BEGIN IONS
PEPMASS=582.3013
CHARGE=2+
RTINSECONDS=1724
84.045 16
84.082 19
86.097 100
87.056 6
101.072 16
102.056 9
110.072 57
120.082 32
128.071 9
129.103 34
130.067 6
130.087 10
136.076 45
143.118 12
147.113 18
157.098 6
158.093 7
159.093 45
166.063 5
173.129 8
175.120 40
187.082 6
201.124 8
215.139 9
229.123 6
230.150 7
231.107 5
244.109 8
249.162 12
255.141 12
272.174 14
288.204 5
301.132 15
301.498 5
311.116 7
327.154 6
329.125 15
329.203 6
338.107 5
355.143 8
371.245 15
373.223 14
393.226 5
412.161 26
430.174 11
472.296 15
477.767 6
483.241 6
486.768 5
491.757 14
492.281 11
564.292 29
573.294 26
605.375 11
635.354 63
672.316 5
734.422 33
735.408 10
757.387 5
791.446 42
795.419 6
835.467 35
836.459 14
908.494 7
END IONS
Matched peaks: {"y1 +R": 175.120, "y2 +P": 272.174, "y3 +T": 373.223, "y4 +V": 472.296, "y5 +Y": 635.354, "y6 +V": 734.422, "y7 +G": 791.446, "b4": 430.174, "y1-NH3": 158.093, "b3-H2O": 355.143, "b4-H2O": 412.161, "a1": 102.056, "precursor-H2O++": 573.294, "int(GWG)": 301.132, "E-H2O immonium": 84.045, "Y immonium": 136.076, "W immonium": 159.093}
Rank 1: EGWGVYVTPR
Match probability: 99%
Modified residues: none; Calculated monoisotopic mass: 1162.5771 Da; Precursor error: +9.4 ppm; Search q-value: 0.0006; Source protein: Torsin-1A-interacting protein 1 (TOR1AIP1, Q5JTV8); Protein positions: 13-22; Residues the ladder does not order: E1-W3

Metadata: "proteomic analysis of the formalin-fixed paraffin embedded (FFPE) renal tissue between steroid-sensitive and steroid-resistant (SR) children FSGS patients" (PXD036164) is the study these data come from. The sample under study is from Homo sapiens. Experimental condition: material: kidney biopsy, formalin-fixed paraffin-embedded; clinical group: focal segmental glomerulosclerosis (children). For digestion, trypsin was used. The mass spectrometer used was Q Exactive HF, with HCD as the fragmentation method.